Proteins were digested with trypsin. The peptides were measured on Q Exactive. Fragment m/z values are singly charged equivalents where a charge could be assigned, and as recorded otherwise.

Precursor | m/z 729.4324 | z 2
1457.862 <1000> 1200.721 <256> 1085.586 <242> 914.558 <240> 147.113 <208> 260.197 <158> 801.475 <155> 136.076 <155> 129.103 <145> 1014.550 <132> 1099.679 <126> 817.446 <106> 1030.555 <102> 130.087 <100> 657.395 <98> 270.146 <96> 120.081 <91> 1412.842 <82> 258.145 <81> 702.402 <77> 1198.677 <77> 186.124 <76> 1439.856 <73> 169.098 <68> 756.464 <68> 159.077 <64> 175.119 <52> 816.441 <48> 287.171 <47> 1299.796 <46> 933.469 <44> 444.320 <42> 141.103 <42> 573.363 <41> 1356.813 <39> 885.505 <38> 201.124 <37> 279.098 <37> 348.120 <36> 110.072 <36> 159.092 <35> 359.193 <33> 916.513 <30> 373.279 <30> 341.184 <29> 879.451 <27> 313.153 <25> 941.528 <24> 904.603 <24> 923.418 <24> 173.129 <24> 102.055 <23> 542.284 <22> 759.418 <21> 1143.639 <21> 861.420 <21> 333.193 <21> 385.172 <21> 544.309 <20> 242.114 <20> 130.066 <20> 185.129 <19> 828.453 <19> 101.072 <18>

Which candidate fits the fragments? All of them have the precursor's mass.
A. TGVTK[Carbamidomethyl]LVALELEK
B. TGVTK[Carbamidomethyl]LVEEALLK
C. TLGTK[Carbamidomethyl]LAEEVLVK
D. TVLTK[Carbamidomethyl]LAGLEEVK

B, sequence TGVTK[Carbamidomethyl]LVEEALLK.

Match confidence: 0.90
Fragment ions: [(147.113, "y_1"), (260.197, "y_2"), (373.279, "y_3"), (444.320, "y_4"), (573.363, "y_5"), (702.402, "y_6"), (801.475, "y_7"), (914.558, "y_8"), (1099.679, "y_9"), (1200.721, "y_10"), (1299.796, "y_11"), (1356.813, "y_12"), (159.077, "b_2"), (258.145, "b_3"), (359.193, "b_4"), (544.309, "b_5"), (657.395, "b_6"), (756.464, "b_7"), (885.505, "b_8"), (1014.550, "b_9"), (1085.586, "b_10"), (1198.677, "b_11"), (129.103, "y_1-H2O"), (130.087, "y_1-NH3"), (341.184, "b_4-H2O"), (1457.862, "precursor"), (173.129, "VT-CO internal"), (185.129, "AL internal"), (201.124, "VT internal"), (287.171, "TK[Carbamidomethyl] internal"), (102.055, "E immonium")]